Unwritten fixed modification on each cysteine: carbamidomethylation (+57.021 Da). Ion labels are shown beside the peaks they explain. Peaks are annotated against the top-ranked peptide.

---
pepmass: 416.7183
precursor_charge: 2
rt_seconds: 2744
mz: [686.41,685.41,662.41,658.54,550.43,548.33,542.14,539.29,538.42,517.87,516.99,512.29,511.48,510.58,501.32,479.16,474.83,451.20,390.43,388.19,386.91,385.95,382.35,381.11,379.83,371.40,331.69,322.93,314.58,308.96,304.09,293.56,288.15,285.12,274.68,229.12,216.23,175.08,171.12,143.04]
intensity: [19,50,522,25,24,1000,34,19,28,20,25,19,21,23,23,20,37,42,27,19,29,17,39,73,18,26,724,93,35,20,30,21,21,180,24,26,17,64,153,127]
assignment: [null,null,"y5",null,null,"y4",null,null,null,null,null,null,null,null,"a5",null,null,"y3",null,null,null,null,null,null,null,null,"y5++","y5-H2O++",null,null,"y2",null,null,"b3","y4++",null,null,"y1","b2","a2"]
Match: GLNPFER
Posterior probability: 99%
Formula: C37H57N11O11; Calculated mass: 831.4239 Da; Intensity explained: 80%; Cleavages seen: 5 of 6; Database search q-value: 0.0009; Order not fixed by the main ion series: G1-L2

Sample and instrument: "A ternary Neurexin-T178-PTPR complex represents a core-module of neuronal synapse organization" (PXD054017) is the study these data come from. Species in the dataset: Mus musculus and Rattus norvegicus. Experimental condition: material: brain membrane fraction; treatment: affinity purification with anti-NRX1A; method: Orbitrap Elite, CID top10. Protein cleavage by trypsin. Peptides were fragmented with CID. Fragments were measured at unit resolution, so match them within 0.5 m/z.